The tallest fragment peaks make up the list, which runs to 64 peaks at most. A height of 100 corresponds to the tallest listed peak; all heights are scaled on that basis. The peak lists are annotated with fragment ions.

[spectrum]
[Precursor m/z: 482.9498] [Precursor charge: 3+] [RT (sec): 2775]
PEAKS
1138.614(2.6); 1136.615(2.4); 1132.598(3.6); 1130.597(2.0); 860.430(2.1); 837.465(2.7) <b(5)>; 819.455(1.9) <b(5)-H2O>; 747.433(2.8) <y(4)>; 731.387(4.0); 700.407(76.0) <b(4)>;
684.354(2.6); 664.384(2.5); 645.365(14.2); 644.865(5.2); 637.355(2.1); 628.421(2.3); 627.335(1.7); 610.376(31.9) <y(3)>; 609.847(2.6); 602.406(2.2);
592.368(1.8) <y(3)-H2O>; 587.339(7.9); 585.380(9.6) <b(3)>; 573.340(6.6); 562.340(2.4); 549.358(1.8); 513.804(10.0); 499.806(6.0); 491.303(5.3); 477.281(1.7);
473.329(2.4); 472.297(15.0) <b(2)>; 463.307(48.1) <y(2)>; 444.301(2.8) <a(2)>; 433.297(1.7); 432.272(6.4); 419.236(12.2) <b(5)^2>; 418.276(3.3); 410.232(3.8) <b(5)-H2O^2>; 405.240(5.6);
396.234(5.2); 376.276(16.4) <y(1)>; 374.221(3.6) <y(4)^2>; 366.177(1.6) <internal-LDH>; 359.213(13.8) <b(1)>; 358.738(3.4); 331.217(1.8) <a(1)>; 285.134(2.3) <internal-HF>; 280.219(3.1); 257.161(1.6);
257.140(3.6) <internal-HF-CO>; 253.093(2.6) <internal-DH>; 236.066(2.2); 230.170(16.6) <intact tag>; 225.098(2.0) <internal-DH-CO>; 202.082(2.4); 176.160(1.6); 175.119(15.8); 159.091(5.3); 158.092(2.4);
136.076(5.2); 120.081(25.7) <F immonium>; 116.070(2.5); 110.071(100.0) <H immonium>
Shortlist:
  [TMT6plex]-EILDHFSK[TMT6plex] | 0.99
Taxon: Mus musculus | Observed mass: 1445.828 Da | Stretches of unproven order: none

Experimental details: The analysed material came from Mus musculus. Proteolytic enzyme: trypsin. Setup: Orbitrap Exploris 240, HCD.